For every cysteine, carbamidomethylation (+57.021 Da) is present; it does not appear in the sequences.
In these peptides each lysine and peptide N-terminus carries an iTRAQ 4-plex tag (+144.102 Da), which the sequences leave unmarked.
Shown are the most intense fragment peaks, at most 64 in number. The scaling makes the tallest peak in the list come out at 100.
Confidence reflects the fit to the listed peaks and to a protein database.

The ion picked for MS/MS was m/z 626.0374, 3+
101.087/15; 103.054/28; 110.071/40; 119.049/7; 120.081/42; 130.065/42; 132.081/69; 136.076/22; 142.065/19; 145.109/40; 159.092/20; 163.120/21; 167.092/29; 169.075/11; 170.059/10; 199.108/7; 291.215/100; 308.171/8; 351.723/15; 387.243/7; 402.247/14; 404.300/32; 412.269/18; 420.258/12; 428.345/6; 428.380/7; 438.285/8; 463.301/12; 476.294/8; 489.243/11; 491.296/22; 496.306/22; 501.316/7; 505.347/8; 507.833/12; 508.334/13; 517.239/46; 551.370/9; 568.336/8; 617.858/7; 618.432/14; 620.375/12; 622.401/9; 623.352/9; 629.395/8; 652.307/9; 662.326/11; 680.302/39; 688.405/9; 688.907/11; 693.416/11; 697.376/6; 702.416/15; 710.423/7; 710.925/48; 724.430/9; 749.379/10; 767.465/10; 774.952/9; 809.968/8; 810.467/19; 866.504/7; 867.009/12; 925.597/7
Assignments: 291.215 [y1], 420.258 [y2], 491.296 [y3], 749.379 [y5], 688.405 [y9++], 809.968 [y12++], 501.316 [b4], 507.833 [b7++], 693.416 [b10++], 402.247 [y2-H2O], 623.352 [y8-NH3++], 412.269 [b3-H2O], 145.109 [whole tag], 508.334 [b7++ 13C], 688.907 [y9++ 13C]
Rank 1: LATALQKLEEAEK (secure)
Mods: only the fixed ones
Calculated mass: 1875.1042 Da
Precursor error: -7.4 ppm
Intensity explained: 26%
Cleavages seen: 7 of 12

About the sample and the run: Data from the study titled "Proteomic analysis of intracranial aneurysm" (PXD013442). Sample organism: Homo sapiens. Experimental condition: material: brain vessel tissue; groups in itraq mix: control and three intracranial aneurysm subgroups (pooled). Enzyme used for proteolysis: trypsin. MS/MS on LTQ Orbitrap, fragmentation by HCD.